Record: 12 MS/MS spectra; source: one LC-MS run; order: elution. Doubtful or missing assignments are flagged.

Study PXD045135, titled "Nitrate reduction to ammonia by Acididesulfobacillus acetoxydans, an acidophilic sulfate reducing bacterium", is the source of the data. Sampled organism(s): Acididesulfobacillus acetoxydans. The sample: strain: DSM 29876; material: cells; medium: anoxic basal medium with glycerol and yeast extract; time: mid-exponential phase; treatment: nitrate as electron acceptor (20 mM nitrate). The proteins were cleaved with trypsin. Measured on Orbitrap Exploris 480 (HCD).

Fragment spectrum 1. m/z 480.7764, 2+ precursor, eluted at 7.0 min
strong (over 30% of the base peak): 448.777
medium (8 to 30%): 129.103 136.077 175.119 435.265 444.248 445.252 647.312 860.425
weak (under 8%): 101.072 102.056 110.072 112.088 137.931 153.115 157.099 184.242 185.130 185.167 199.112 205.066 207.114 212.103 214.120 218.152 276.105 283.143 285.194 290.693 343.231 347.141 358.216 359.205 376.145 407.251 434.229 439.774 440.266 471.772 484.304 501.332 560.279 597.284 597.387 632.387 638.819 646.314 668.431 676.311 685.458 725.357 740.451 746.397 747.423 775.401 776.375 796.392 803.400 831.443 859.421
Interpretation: M[+15.9949]GAAIIGRR, 90%
Chemical formula: C39H73N15O11S
Annotated peaks:
175.119  y1
501.332  y4
685.458  y6
343.231  y6++
205.066  b2
276.105  b3
347.141  b4
484.304  y4-NH3
597.387  y5-NH3
668.431  y6-NH3
212.103  b3-CH4SO
283.143  b4-CH4SO
448.777  p-CH4SO++
471.772  p-H2O++
112.088  immonium R-NH3
Apparently also in the isolation window: VGGVSDPEAK, charge 2, m/z 479.75; its peaks: b2 157.099, b3 214.120, y2 218.152, y4 444.248, y6 646.314, y9 859.421

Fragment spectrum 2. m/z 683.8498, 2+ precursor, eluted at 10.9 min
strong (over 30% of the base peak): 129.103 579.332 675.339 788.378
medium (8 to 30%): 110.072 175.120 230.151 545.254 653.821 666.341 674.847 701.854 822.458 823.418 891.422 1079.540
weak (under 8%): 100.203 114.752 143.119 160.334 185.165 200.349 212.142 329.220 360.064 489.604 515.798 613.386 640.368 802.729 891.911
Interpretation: MRQEKDFLGSR, 90%
Chemical formula: C57H95N19O18S
Annotated peaks:
175.120  y1
579.332  y5
822.458  y7
1079.540  y9
545.254  b4
788.378  b6
674.847  p-H2O++
675.339  p-NH3++

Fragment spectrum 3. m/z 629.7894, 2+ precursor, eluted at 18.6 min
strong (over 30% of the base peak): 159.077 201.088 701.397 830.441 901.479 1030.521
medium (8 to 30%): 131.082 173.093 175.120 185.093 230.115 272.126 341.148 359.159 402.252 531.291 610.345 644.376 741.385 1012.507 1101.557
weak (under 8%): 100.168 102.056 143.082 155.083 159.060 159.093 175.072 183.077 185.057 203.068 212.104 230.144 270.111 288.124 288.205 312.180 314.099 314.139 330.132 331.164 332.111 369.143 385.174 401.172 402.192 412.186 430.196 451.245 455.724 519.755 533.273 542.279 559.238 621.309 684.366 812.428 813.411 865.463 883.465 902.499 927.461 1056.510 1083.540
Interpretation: DSEWMGQIHR, 90%
Chemical formula: C53H79N17O17S
Annotated peaks:
175.120  y1
312.180  y2
610.345  y5
741.385  y6
927.461  y7
1056.510  y8
203.068  b2
332.111  b3
455.724  y7-NH3++
519.755  y8-H2O++
185.057  b2-H2O
314.099  b3-H2O
175.072  a2
102.056  immonium E
159.093  immonium W
Apparently also in the isolation window: SAAEAEGLENLR, charge 2, m/z 630.31; its peaks: b2 159.077, b3 230.115, y2 288.205, b4 359.159, b5 430.196, y4 531.291, b6 559.238, y5 644.376, y6 701.397, y7 830.441, y8 901.479, y9 1030.521, y10 1101.557

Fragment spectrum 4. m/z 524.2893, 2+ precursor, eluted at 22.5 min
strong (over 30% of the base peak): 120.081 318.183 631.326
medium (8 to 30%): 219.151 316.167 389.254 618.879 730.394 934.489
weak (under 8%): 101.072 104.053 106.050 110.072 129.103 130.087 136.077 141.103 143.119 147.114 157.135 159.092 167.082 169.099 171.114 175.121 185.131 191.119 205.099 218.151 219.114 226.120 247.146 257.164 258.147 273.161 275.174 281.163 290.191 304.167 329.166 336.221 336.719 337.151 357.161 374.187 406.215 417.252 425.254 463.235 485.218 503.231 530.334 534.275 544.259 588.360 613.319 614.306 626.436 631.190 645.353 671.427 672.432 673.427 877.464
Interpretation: LGFVPAGMQK, 99%
Chemical formula: C48H78N12O12S
Annotated peaks:
147.114  y1
275.174  y2
406.215  y3
463.235  y4
534.275  y5
631.326  y6
316.167  y6++
730.394  y7
877.464  y8
934.489  y9
171.114  b2
318.183  b3
417.252  b4
129.103  y1-H2O
130.087  y1-NH3
257.164  y2-H2O
258.147  y2-NH3
614.306  y6-NH3
143.119  a2
290.191  a3
389.254  a4
141.103  int. PA-CO
169.099  int. PA
205.099  int. GF
219.151  int. FV-CO
226.120  int. PAG
247.146  int. FV
304.167  int. GFV
357.161  int. PAGM
485.218  int. PAGMQ
101.072  immonium Q
104.053  immonium M
120.081  immonium F

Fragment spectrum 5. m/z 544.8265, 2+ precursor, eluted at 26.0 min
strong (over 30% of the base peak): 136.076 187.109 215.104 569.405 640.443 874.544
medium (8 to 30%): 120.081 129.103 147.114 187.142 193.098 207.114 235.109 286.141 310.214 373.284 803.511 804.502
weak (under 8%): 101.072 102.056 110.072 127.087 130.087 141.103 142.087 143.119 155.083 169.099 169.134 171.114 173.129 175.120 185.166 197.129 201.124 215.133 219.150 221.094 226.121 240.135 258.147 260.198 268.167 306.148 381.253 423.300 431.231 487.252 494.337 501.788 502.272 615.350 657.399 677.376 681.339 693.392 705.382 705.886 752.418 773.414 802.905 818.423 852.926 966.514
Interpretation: DVAYAPVILK, 99%
Chemical formula: C52H85N11O14
Annotated peaks:
147.114  y1
260.198  y2
373.284  y3
569.405  y5
640.443  y6
803.511  y7
874.544  y8
215.104  b2
286.141  b3
129.103  y1-H2O
130.087  y1-NH3
187.109  a2
258.147  a3
141.103  int. AP-CO
143.119  int. VA-CO
169.099  int. AP
169.134  int. PV-CO
171.114  int. VA
197.129  int. PV
207.114  int. AY-CO
235.109  int. AY
268.167  int. APV
306.148  int. AYA
310.214  int. PVI
381.253  int. APVI
423.300  int. PVIL
431.231  int. YAPV
136.076  immonium Y

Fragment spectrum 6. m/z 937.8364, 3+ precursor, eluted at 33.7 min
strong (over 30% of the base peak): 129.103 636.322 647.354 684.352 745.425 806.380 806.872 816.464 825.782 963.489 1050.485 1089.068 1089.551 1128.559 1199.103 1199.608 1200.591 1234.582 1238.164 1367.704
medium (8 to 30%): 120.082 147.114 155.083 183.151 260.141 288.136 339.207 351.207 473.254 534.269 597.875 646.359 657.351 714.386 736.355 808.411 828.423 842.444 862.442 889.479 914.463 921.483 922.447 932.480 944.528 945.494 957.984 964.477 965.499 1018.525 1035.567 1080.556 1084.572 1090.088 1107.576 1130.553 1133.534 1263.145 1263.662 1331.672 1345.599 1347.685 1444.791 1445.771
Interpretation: KESLTATMTPLGTLPYYQAVAQTAQK, 90%
Chemical formula: C125H203N31O40S
Annotated peaks:
147.114  y1
646.359  y6
745.425  y7
816.464  y8
944.528  y9
1107.576  y10
1367.704  y12
684.352  y12++
862.442  b8
963.489  b9
1444.791  b14
129.103  y1-H2O
945.494  b9-H2O
657.351  b13-H2O++
714.386  b14-NH3++
Apparently also in the isolation window: TWKGYPFETINKLTDEELISGSQR, charge 3, m/z 938.16; its peaks: b2 288.136, b4 473.254, y5 534.269, b5 636.322, y6 647.354, y8 889.479, y9 1018.525, y12 1347.685

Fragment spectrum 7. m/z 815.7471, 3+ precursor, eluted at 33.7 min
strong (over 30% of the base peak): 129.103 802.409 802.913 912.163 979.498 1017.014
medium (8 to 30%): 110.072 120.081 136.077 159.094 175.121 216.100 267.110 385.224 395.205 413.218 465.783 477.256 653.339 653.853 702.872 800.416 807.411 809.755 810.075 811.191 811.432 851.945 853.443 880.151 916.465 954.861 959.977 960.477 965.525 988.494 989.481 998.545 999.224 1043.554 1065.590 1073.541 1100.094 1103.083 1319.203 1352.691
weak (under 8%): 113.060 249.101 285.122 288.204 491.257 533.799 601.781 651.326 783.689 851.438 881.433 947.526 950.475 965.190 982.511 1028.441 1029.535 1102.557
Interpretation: GAGGGLGGSEVPAEGEFSRLEAELR, 90%
Chemical formula: C103H165N31O38
Annotated peaks:
175.121  y1
288.204  y2
653.853  y11++
802.409  y14++
851.945  y15++
916.465  y16++
959.977  y17++
988.494  y18++
1017.014  y19++
1073.541  y20++
413.218  b6
979.498  y18-H2O++
395.205  b6-H2O
385.224  a6
810.075  p-NH3+++
120.081  immonium F
802.913  y14++ M+1
960.477  y17++ M+1

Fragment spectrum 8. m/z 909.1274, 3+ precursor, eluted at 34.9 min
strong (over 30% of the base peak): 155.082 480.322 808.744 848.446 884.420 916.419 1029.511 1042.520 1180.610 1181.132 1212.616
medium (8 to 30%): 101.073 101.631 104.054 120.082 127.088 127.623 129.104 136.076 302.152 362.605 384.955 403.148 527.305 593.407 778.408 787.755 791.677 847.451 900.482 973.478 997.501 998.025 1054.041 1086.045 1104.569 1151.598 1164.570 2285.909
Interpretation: GPFPGVILIPHM[+15.9949]PGWDEFSRETAR, 60%
Annotated peaks:
916.419  y15++
1029.511  y17++
1086.045  y18++
1212.616  y21++
808.744  y21+++
155.082  b2
302.152  b3
848.446  y7-H2O
884.420  y15-CH4SO++
997.501  y17-CH4SO++
1054.041  y18-CH4SO++
127.088  a2
480.322  int. PGVIL
593.407  int. PGVILI
104.054  immonium M
120.082  immonium F

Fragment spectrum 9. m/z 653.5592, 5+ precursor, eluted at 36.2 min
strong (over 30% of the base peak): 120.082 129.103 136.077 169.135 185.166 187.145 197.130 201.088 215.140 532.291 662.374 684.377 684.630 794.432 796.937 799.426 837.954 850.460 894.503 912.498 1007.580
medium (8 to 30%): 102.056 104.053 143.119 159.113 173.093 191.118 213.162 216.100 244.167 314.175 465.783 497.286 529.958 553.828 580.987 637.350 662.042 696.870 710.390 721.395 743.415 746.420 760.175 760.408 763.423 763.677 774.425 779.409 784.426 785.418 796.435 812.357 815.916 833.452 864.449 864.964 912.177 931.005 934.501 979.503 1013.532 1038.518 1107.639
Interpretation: LIKFEYDELEPVLSPAEALREGAAQIHPK, 90%
Chemical formula: C149H235N37O45
Annotated peaks:
244.167  y2
191.118  y3++
710.390  y13++
529.958  y15+++
837.954  y16++
894.503  y17++
662.042  y19+++
794.432  b6
1038.518  b8
129.103  y1-H2O
637.350  y12-NH3++
785.418  y15-H2O++
169.135  b3-H2O++
314.175  int. EAL
102.056  immonium E
120.082  immonium F
136.077  immonium Y
662.374  y19+++ M+1

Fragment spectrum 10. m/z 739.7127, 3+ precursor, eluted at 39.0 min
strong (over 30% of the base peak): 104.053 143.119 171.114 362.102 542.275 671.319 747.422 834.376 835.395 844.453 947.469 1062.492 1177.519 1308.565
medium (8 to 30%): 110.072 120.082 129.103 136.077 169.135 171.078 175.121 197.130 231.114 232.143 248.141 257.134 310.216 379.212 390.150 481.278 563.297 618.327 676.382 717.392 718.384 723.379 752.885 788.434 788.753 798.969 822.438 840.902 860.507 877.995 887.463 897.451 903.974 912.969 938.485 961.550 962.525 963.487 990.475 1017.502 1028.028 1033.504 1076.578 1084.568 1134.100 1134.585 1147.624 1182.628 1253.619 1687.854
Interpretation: YVLQHPAEFVNMAVQDLSR, 90%
Chemical formula: C99H153N27O29S
Annotated peaks:
175.121  y1
618.327  y5
717.392  y6
788.434  y7
938.485  b8
104.053  immonium M
110.072  immonium H
120.082  immonium F
136.077  immonium Y
Apparently also in the isolation window: AVMDDLYEYFGR, charge 2, m/z 739.84; its peaks: b2 171.114, y2 232.143, y3 379.212, y4 542.275, y5 671.319, y7 947.469, y10 1308.565

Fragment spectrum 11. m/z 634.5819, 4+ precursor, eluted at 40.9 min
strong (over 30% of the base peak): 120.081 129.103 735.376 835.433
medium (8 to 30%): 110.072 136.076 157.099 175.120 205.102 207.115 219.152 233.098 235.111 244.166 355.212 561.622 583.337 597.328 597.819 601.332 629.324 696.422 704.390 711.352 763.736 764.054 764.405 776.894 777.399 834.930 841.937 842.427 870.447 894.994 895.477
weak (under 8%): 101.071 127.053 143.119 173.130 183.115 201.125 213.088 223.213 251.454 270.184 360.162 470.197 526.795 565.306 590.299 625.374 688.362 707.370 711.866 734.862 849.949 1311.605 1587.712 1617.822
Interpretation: YASLATVFPDAADQLFEAAAKHAK, 60%
Annotated peaks:
355.212  y3
625.374  y6
696.422  y7
841.937  y16++
561.622  y16+++
235.111  b2
129.103  y1-H2O
201.125  y2-NH3
688.362  b7-H2O
835.433  b8-H2O
207.115  a2
101.071  immonium Q
110.072  immonium H
120.081  immonium F
136.076  immonium Y

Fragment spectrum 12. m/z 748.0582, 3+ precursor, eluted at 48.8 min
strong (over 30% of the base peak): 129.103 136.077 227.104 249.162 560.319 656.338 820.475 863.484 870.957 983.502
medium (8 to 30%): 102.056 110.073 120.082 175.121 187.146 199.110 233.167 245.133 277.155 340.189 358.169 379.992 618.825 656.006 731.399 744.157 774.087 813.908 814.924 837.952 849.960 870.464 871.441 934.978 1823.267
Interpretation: YIPEISFEEADKFLSGLAGR, 90%
Chemical formula: C103H156N24O32
Annotated peaks:
175.121  y1
560.319  y6
820.475  y8
813.908  y15++
870.464  y16++
934.978  y17++
983.502  y18++
656.006  y18+++
277.155  b2
249.162  a2
199.110  int. PE-CO
227.104  int. PE
340.189  int. IPE
102.056  immonium E
120.082  immonium F
136.077  immonium Y
656.338  y18+++ M+1